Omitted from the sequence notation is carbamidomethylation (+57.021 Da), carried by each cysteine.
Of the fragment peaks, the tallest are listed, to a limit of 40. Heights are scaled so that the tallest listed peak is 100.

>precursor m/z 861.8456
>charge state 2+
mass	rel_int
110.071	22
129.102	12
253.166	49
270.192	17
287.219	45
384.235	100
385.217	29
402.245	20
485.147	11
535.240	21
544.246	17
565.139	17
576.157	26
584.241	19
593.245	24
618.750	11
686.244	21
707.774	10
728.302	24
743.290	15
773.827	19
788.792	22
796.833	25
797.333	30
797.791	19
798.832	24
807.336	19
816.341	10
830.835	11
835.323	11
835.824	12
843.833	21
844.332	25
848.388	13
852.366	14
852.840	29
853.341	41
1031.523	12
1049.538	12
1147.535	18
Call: LRDNYGELADCCAK with a calcium ion in place of two protons (+37.947 Da); the site is not settled, low
Matched peaks:
b2-17 253.166
prec-17^2 853.341
prec-18^2 852.840
b3 385.217
b10^2 593.245
b13^2 788.792
b10-18^2 584.241
b2 270.192
b7 848.388
y1-18 129.102

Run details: Source species: Rattus norvegicus. The study defines the protein composition of scent marks deposited by female rats and compares it with voided urine and clitoral gland extracts to identify the tissue origin of scent proteins. Samples come from Brown Norway and Wistar Han laboratory females and from wild-caught females, and were analysed by label-free quantitative proteomics. Experimental condition: method: nanoLC-MS/MS, data-dependent acquisition, label-free. The protein sample was treated with trypsin for digestion.